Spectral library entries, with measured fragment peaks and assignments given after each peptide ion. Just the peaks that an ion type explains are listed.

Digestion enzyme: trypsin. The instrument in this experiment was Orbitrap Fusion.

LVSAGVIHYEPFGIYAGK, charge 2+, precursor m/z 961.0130
185.1642;16 (a2)
186.1234;7 (y2-H2O)
204.1336;32 (y2)
213.1586;11 (b2)
275.1712;38 (y3)
315.1654;12 (int. VSAG)
353.2175;6 (b4-H2O)
400.2541;7 (a5)
410.2405;19 (b5-H2O)
428.2508;32 (b5)
438.2347;69 (y4)
499.3246;15 (a6)
509.3089;17 (b6-H2O)
527.3184;27 (b6)
608.3393;14 (y6)
640.4009;13 (b7)
641.3177;19 (y11++)
685.8602;11 (b13++)
697.8621;12 (y12++)
742.3981;7 (b14++)
749.4661;10 (a8)
775.9041;18 (y14++)
777.4608;28 (b8)
811.4197;18 (y15++)
852.4609;77 (y8)
854.9399;44 (y16++)
904.4846;7 (y17++)
940.5214;29 (b9)
952.0136;11 (precursor-H2O++)
952.4998;22 (precursor-NH3++)
963.4839;6 (y9-H2O)
981.5057;33 (y9)
1041.5702;7 (a10)
1069.5674;57 (b10)
1144.5665;61 (y10)
1281.6255;100 (y11)
1370.7069;24 (b13)
1394.7104;48 (y12)
1483.7924;35 (b14)
1550.8138;11 (y14)
1646.8573;15 (b15)
1708.8528;8 (y16)
1717.8977;18 (b16)
Reliability: near certain

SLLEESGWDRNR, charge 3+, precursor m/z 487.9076
173.1281;43 (a2)
175.1188;4 (y1)
201.1231;13 (b2)
223.1346;3 (y3++)
428.2354;3 (y3-NH3)
445.2607;4 (y3)
445.7154;11 (y7++)
501.2328;3 (y8-H2O++)
510.2358;20 (y8++)
565.7545;8 (y9-H2O++)
574.7574;38 (y9++)
622.2941;3 (y10-H2O++)
622.7895;5 (y10-NH3++)
631.2994;100 (y10++)
Reliability: near certain

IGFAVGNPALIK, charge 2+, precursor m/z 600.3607
120.0806;63 (imm. F)
129.1021;19 (y1-H2O)
130.0862;7 (y1-NH3)
143.1174;10 (a2)
147.1126;19 (y1)
171.1126;20 (b2)
191.1177;9 (int. FA-CO)
205.0973;6 (int. GF)
219.1127;16 (int. FA)
260.1971;7 (y2)
276.1346;23 (int. GFA)
282.1813;4 (int. PAL)
318.1815;30 (b3)
340.1609;5 (int. GNPA)
361.2234;12 (a4)
373.2802;5 (y3)
375.2047;15 (int. GFAV)
389.2197;17 (b4)
460.2910;10 (a5)
488.2879;5 (b5)
541.3702;25 (y5)
655.4131;10 (y6)
712.4366;100 (y7)
811.5042;66 (y8)
882.5419;50 (y9)
1029.6083;7 (y10)
1086.6299;27 (y11)
Reliability: near certain

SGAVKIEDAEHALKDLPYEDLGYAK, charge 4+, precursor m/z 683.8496
216.0980;24 (b3)
218.1494;11 (y2)
235.1077;22 (int. YA)
315.1649;15 (b4)
438.2358;36 (y4)
505.1973;12 (int. PYED)
522.2755;11 (b15+++)
528.2585;100 (y9++)
551.3159;27 (y5)
556.3447;13 (b6)
559.9658;16 (b16+++)
560.2982;23 (b16+++ 13C)
569.2813;27 (b11++)
578.3043;14 (y15+++)
578.6370;20 (y15+++ 13C)
592.3226;19 (b17+++)
604.7966;16 (b12++)
644.9892;12 (y17+++)
648.3321;11 (y6-H2O)
666.3450;41 (y6)
679.3575;14 (precursor-H2O++++)
679.6014;22 (precursor-NH3++++)
679.8492;11 (precursor-NH3++++ 13C)
680.1022;23 (precursor-NH3++++ 13C2)
689.6835;16 (b19+++)
728.0328;23 (b20+++)
773.9056;24 (b15-H2O++)
782.9067;29 (b15++)
795.3929;76 (y7)
798.4230;20 (y14++)
800.4156;24 (b8)
839.4454;66 (b16++)
866.9434;13 (y15++)
958.4562;55 (y8)
1000.5034;15 (b10)
1055.5084;68 (y9)
Reliability: near certain